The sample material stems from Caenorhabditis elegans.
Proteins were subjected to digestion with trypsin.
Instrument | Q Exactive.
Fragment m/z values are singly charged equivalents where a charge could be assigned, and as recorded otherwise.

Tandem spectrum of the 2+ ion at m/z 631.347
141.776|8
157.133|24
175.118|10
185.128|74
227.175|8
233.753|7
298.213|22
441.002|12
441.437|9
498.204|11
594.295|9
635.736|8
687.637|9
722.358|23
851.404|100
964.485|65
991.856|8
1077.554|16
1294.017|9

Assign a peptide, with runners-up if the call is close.
ALLIEQFNTGR
Probability: 0.99

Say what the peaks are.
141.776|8 [?]
157.133|24 [a2]
175.118|10 [y1]
185.128|74 [b2]
227.175|8 [int(LL)]
233.753|7 [?]
298.213|22 [b3]
441.002|12 [?]
441.437|9 [?]
498.204|11 [?]
594.295|9 [y5]
635.736|8 [?]
687.637|9 [?]
722.358|23 [y6]
851.404|100 [y7]
964.485|65 [y8]
991.856|8 [?]
1077.554|16 [y9]
1294.017|9 [?]

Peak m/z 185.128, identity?
Ion: b2. m/z: 185.128. Corresponds to the first 2 residues (AL), charge 1+.

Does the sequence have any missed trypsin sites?
None present.